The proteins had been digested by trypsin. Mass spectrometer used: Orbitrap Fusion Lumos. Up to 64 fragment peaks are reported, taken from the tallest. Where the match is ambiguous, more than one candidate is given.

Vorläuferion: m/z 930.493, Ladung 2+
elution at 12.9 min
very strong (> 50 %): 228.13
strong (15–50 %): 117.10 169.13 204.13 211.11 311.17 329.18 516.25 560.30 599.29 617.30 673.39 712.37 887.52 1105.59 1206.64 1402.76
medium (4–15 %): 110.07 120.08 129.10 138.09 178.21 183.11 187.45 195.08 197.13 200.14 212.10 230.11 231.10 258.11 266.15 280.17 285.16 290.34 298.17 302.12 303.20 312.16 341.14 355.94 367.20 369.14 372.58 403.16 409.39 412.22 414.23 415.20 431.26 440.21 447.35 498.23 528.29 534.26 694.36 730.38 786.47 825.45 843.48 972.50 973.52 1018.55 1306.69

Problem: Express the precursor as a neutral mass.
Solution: The expression (m/z − 1.00728) × 2 evaluates to 1858.971 Da.

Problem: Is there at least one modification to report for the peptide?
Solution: None.

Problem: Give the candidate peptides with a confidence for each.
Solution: VQTEPVTSMTIIEQVGK
Match confidence: 99%

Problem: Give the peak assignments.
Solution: 129.10: y(1)-H2O, 169.13: internal-PV-CO, 197.13: internal-PV, 200.14: a(2), 204.13: y(2), 211.11: b(2)-NH3, 212.10: internal-QT-H2O, 228.13: b(2), 230.11: internal-QT, 231.10: internal-TE, 258.11: internal-EQ, 280.17: internal-PVT-H2O, 285.16: internal-QVG, 298.17: internal-PVT, 303.20: y(3), 311.17: b(3)-H2O, 312.16: b(3)-NH3, 329.18: b(3), 414.23: y(4)-NH3, 431.26: y(4), 440.21: b(4)-H2O, 516.25: internal-PVTSM, 560.30: y(5), 617.30: internal-PVTSMT, 673.39: y(6), 786.47: y(7), 887.52: y(8), 1018.55: y(9), 1105.59: y(10), 1206.64: y(11), 1402.76: y(13)

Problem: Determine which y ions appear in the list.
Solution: y2, y3, y4, y5, y6, y7, y8, y9, y10, y11 and y13.

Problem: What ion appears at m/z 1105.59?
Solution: m/z 1105.59 is assigned as y(10), that is, the last 10 residues (SMTIIEQVGK), charge 1+.